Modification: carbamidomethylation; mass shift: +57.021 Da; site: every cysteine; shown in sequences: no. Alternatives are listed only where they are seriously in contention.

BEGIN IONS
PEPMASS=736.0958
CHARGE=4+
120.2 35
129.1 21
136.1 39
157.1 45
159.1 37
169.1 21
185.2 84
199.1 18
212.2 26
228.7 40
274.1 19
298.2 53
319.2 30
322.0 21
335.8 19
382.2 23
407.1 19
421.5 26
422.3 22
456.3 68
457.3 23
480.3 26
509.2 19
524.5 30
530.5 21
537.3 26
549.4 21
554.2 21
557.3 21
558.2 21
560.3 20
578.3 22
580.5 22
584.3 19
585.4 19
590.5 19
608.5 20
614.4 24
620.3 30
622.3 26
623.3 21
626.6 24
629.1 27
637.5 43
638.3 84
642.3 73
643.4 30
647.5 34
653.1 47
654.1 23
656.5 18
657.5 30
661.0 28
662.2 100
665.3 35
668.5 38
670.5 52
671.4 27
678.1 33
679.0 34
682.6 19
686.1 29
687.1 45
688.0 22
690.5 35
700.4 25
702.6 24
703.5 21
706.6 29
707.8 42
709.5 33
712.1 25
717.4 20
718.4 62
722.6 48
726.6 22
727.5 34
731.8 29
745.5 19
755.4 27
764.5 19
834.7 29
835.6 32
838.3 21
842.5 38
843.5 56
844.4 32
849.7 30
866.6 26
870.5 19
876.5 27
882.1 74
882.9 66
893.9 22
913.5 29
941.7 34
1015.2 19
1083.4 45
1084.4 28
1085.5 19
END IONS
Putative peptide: SPLPNTS[+79.9663]PQGTNHLIEDFASLWHSGR
Probability correct: 80%
Competing matches: SPLPNT[+79.9663]SPQGTNHLIEDFASLWHSGR 10%
The peaks do not settle the modification site.
Protein match: Protein prune homolog 2 (PRUNE2, Q8WUY3)
Species: Homo sapiens
Neutral mass: 2940.354 Da
Fragment annotation for the leading candidate:
y3	319.2
y4	456.3
y4++	228.7
y5	642.3
y6	755.4
y7	842.5
y8	913.5
y12++	709.5
y17+++	647.5
y19++	1083.4
y19+++	722.6
y23+++	882.1
b2	185.2
b3	298.2
b5	509.2
b13++	706.6
b17++	941.7
b18++	1015.2
b13-H3PO4++	657.5
a2 or y1-H2O	157.1
precursor-H2O++++	731.8
immonium F	120.2
immonium W	159.1
y4 isotope	457.3
y5 isotope	643.4

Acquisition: The sample was taken from Homo sapiens. Sample details: material: fresh frozen brain tissue; clinical group: normal brain. Tandem mass spectra were obtained on Orbitrap Fusion Lumos. Low-resolution MS/MS; allow 0.5 m/z on fragment masses.